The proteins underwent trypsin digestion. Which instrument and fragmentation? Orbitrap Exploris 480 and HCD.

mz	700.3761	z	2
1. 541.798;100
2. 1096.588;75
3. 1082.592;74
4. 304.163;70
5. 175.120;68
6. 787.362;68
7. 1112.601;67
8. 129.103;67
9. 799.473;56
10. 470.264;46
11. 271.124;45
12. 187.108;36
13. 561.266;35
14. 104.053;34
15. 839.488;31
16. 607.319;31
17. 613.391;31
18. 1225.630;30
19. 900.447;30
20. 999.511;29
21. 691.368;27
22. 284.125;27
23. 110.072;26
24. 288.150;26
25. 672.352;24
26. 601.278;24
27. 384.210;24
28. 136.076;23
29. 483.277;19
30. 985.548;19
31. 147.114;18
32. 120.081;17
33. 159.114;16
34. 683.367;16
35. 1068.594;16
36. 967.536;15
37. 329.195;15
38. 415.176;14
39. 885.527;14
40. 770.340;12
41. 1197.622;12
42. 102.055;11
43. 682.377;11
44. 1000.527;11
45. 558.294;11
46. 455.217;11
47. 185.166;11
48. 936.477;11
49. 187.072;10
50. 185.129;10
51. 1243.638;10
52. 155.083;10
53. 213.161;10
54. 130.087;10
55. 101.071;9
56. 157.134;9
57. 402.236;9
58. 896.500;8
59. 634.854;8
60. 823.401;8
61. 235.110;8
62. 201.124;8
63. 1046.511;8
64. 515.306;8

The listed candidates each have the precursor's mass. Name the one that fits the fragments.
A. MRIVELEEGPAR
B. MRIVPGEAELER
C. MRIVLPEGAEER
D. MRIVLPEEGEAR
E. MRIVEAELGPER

Answer: C

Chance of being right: 0.99
Ions assigned: 102.055 imm(E) | 104.053 imm(M) | 175.120 y1 | 185.166 IV-CO internal | 187.072 EG internal | 213.161 IV internal | 271.124 b2-NH3 | 284.125 PEG internal | 288.150 b2 | 304.163 y2 | 384.210 b3-NH3 | 483.277 b4-NH3 | 561.266 y5 | 613.391 b5 | 634.854 y11²⁺ | 691.368 precursor-H2O²⁺ | 770.340 y7-NH3 | 787.362 y7 | 839.488 b7 | 896.500 b8 | 900.447 y8 | 967.536 b9 | 999.511 y9 | 1068.594 a10 | 1096.588 b10 | 1112.601 y10 | 1225.630 b11